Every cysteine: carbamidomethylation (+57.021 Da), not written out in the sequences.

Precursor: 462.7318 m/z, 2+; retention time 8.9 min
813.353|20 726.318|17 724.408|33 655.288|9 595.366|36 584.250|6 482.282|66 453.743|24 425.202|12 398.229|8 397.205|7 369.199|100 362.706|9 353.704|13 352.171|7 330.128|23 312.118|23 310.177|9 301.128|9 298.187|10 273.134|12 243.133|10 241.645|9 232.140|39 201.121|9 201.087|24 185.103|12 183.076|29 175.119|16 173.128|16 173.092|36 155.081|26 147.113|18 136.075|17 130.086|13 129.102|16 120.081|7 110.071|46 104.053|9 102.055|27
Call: HYGVSAYK (confidence 90%)
Theoretical neutral mass: 923.4501 Da | Bonds covered: 3 of 7 | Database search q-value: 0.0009 | Stretches of unproven order: H1-Y2, G3-A6
Peak identities:
110.07	H immonium
147.11	y1
136.08	Y immonium
129.10	y1-18
130.09	y1-17
273.13	a2
301.13	b2
310.18	y2
Probably mixed in: EAELIHGR (2+), giving y1 175.12, b2 201.09, y2 232.14, b3 330.13, y3 369.20, y4 482.28, y5 595.37, y6 724.41

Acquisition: The sample was prepared from Arabidopsis thaliana. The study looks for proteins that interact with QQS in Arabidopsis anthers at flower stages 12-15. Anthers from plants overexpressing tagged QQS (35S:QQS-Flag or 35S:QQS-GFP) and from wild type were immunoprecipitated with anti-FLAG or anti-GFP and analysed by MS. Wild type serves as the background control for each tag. Sample conditions: material: anthers; time: flower stage 12-15; genotype: wild type; extract: anti-FLAG immunoprecipitation. Proteolytic enzyme: trypsin. MS/MS on LTQ, fragmentation by HCD.